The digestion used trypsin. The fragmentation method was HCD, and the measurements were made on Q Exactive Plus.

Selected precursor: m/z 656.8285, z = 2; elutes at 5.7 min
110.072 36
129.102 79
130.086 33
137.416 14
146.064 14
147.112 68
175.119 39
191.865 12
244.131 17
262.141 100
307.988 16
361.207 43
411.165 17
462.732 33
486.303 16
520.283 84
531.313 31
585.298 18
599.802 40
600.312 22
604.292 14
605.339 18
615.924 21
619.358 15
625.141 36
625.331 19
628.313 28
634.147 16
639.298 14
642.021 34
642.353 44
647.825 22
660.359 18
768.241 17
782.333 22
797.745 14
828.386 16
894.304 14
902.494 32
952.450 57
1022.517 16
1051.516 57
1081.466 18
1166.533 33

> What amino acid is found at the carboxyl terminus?
Lysine, written K.

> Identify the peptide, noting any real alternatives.
SGEHK(gg)EGIVDK
ID confidence: 99%

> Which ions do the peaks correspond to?
147.112 [y1], 262.141 [y2], 361.207 [y3], 531.313 [y5], 660.359 [y6], 902.494 [y7], 520.283 [y8 2+], 411.165 [b4], 782.333 [b6], 952.450 [b8], 1051.516 [b9], 1166.533 [b10], 129.102 [y1-H2O], 130.086 [y1-NH3], 244.131 [y2-H2O], 642.353 [y6-H2O], 1022.517 [y8-NH3], 647.825 [parent-H2O 2+], 110.072 [immonium H]

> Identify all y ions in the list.
y1, y2, y3, y5, y6, y7 and y8.

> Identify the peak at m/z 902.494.
m/z: 902.494 | Ion: y7 | Description: the last 7 residues (KEGIVDK), charge 1+

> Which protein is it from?
Dehydrin HIRD11 (HIRD11, Q9SLJ2), residues 38 to 48.

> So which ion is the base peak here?
m/z: 262.141 | Ion: y2 | Description: the last 2 residues (DK), charge 1+